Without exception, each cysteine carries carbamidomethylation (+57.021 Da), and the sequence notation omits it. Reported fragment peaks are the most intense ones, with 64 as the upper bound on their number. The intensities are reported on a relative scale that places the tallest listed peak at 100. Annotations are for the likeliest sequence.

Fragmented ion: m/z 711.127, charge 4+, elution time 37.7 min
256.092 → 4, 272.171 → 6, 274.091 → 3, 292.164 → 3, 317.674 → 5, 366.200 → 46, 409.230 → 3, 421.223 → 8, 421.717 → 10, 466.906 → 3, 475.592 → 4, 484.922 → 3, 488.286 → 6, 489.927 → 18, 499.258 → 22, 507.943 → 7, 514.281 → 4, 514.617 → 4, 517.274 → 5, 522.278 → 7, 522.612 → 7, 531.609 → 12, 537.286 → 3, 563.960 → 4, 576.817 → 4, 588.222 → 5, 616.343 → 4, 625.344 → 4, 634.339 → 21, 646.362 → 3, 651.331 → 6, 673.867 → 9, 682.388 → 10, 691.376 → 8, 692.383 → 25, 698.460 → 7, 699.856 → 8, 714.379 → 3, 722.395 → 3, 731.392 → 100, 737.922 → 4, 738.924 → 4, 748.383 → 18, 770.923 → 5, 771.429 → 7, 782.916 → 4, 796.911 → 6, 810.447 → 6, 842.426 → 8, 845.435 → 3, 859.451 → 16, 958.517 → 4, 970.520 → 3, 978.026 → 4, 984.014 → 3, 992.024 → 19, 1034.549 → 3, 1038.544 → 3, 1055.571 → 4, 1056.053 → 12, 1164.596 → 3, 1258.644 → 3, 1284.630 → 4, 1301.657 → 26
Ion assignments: 731.392 y6 | 366.200 y6++ | 1301.657 b11 | 499.258 b13+++ | 634.339 y5 | 992.024 b18++ | 748.383 b13++ | 859.451 y7 | 1056.053 b19++ | 531.609 b14+++ | 421.717 y7-NH3++ | 673.867 y12++ | 699.856 b12++ | 842.426 y7-NH3 | 771.429 y14++ isotope | 651.331 b11++ | 272.171 y2 | 796.911 b14++ | 488.286 internal PPPPV | 770.923 y14++ | 317.674 y5++ | 588.222 b5 | 625.344 y11++ | 1055.571 y9 | 514.617 y14+++ isotope | 616.343 internal PPPPVQ | 1284.630 b11-NH3 | 514.281 y14+++ | 256.092 b2-H2O | 958.517 y8 | 563.960 b15+++ | 576.817 y10++ | 722.395 y13++ | 845.435 b15++ | 466.906 b12+++ | 1038.544 y9-NH3 | 409.230 y3 | 1164.596 b10 | 537.286 y4 | 292.164 internal PPP
First choice: (+43.01)-TEEQGIPRPLHPPPPPPVQPPQHPR
ID confidence: 0.99
Formula: C128H197N39O35
Monoisotopic mass: 2840.4834 Da
Cleavages seen: 15 of 24
Protein's organism: Homo sapiens
Precursor neutral mass: 2840.479 Da
Stretches of unproven order: T1-G5, I6-L10, P24-R25

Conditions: The sample originates from Homo sapiens. Conditions of this sample: strain: BT-474; material: cultured breast cancer cells; extract: full proteome, hydrophilic strong anion exchange fractionation; fraction: 3. The digest was prepared with trypsin. Fragmentation was done with HCD.